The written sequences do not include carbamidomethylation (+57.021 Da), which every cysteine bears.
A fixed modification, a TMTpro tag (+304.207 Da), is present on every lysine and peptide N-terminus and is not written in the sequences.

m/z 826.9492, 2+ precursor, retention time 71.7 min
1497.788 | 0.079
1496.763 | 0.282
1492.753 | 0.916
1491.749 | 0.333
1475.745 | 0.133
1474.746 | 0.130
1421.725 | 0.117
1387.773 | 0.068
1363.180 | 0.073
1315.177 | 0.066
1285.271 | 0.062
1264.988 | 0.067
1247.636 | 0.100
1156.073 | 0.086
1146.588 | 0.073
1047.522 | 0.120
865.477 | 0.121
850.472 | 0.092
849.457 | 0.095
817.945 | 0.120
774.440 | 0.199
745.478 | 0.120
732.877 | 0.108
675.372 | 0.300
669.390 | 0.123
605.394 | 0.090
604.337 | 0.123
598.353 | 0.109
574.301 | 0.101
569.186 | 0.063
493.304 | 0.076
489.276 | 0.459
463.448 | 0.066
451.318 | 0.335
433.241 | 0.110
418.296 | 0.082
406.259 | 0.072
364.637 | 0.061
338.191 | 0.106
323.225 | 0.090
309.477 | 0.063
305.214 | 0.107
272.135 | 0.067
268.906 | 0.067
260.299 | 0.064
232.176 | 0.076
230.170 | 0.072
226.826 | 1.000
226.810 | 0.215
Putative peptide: TTVGMALADSLNR (0.90)
Modified residues: only the fixed ones
Calculated monoisotopic mass: 1651.8888 Da
Matched intensity: 16%
Backbone bonds with an ion: 5 of 12
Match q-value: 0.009
Order not shown by the fragments: G4-A6, L7-D9, S10-R13
Assigned peaks:
272.14 y2-NH3
305.21 whole tag
406.26 b1
489.28 y4
817.95 parent-H2O++
865.48 b6
1047.52 y10
1146.59 y11
1247.64 y12

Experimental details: Proteolysis was carried out with trypsin. The mass spectrometer used for acquisition was Orbitrap Fusion Lumos.